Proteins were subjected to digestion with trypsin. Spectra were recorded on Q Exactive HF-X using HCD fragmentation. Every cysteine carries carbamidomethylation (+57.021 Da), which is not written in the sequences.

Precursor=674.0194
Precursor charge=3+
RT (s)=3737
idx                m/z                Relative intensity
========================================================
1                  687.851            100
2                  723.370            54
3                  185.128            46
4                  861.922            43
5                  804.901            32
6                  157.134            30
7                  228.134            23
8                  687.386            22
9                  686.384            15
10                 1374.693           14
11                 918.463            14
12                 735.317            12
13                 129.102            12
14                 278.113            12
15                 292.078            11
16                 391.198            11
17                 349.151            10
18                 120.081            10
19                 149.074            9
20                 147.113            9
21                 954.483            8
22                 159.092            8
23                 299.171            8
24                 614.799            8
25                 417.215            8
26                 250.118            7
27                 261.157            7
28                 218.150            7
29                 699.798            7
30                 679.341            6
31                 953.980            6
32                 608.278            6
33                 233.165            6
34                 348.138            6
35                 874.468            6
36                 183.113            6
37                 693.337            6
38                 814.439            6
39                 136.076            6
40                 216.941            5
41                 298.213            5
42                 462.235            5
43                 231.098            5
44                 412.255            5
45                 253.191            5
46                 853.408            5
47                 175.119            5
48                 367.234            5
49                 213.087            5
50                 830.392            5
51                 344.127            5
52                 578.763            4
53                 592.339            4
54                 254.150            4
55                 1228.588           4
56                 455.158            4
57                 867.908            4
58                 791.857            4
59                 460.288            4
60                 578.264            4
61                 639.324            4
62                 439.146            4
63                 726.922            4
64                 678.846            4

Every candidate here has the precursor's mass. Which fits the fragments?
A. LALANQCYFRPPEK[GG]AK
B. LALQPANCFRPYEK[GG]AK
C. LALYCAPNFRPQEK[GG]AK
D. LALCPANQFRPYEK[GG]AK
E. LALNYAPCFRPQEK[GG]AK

Option E. Looking at matched b and y ions, we get 9 for A, 8 for B, 9 for C, 8 for D and 15 for E.

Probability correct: 98%
Annotation: 687.851 y10 2+; 723.370 y11 2+; 185.128 b2; 861.922 y13 2+; 804.901 y12 2+; 157.134 a2; 228.134 int(LN); 1374.693 y10; 918.463 y14 2+; 129.102 y1-H2O; 278.113 int(NY); 391.198 int(LNY); 349.151 int(NYA); 120.081 F immonium; 147.113 y1; 954.483 y15 2+ isotope; 299.171 int(ALN); 250.118 int(NY-CO); 218.150 y2; 679.341 y10-NH3 2+; 953.980 y15 2+; 814.439 y6; 136.076 Y immonium; 298.213 b3; 462.235 int(ALNY); 412.255 b4; 853.408 y13-NH3 2+; 460.288 y3; 639.324 y9 2+; 678.846 y10-H2O 2+